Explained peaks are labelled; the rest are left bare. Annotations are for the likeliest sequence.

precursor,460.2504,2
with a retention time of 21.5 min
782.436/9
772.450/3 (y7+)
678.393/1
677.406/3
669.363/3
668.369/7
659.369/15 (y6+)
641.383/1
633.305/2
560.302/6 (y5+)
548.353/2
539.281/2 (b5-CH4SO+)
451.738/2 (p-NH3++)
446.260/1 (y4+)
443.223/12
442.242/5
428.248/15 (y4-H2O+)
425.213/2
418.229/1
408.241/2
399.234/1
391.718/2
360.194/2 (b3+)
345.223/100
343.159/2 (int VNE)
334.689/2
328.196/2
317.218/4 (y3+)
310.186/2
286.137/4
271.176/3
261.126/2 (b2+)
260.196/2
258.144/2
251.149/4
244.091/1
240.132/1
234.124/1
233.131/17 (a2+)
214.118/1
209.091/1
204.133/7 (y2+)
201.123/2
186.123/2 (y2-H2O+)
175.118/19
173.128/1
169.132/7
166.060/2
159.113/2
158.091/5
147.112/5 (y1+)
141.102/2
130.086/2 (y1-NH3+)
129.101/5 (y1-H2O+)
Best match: M[+15.9949]IVNELGK (confidence 0.99)
Mods: oxidation on M1 | Precursor mass error: +1.9 ppm | Explained intensity: 30% | Bonds covered: 7 of 7 | Protein's organism: Caenorhabditis elegans | Order not shown by the fragments: none

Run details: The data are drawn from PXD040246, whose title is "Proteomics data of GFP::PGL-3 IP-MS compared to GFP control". Sample from Caenorhabditis elegans. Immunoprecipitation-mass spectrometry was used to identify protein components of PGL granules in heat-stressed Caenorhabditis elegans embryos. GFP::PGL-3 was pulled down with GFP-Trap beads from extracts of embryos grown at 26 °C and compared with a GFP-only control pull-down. Sample details: material: embryos; treatment: heat stress (26 °C); extract: GFP-Trap immunoprecipitation. Digestion was done with trypsin. The peptide ions were fragmented by HCD; the mass spectrometer was Orbitrap Exploris 480.